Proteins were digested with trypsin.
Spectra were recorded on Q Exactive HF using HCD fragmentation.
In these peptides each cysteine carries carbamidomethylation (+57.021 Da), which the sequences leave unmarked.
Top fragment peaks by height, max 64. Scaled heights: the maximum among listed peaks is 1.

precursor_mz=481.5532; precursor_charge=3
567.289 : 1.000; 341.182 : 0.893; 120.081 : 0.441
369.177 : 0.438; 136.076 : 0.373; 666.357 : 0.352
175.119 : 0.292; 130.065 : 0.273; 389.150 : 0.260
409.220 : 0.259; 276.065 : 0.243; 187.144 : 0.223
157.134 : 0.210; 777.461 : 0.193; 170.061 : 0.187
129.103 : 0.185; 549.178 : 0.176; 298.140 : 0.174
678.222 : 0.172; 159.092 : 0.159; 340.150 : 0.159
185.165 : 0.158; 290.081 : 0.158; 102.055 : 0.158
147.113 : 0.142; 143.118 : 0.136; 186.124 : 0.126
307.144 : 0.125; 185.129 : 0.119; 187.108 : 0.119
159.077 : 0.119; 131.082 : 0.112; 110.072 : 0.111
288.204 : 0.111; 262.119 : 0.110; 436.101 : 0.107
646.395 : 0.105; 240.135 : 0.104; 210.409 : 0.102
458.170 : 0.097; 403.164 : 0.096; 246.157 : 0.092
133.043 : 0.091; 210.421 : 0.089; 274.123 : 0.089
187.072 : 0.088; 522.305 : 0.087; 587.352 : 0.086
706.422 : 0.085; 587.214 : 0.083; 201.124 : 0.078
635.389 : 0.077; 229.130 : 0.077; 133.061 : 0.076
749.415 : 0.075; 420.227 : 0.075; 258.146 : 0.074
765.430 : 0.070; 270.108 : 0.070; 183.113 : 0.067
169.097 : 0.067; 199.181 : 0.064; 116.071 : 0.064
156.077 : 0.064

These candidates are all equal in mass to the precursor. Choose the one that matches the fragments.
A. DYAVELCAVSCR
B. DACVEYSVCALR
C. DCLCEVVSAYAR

Answer C: DCLCEVVSAYAR. In terms of matched b and y ions, the counts are 1 for A, 3 for B and 10 for C.

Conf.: 99%
Matched peaks: 102.06 immonium E; 133.04 immonium C(cam); 136.08 immonium Y; 175.12 y1; 229.13 y2-NH3; 240.14 int(VSA-H2O); 246.16 y2; 258.15 int(VSA); 276.07 b2; 389.15 b3; 403.16 int(LCE); 409.22 y3; 549.18 b4; 567.29 y5; 666.36 y6; 678.22 b5; 765.43 y7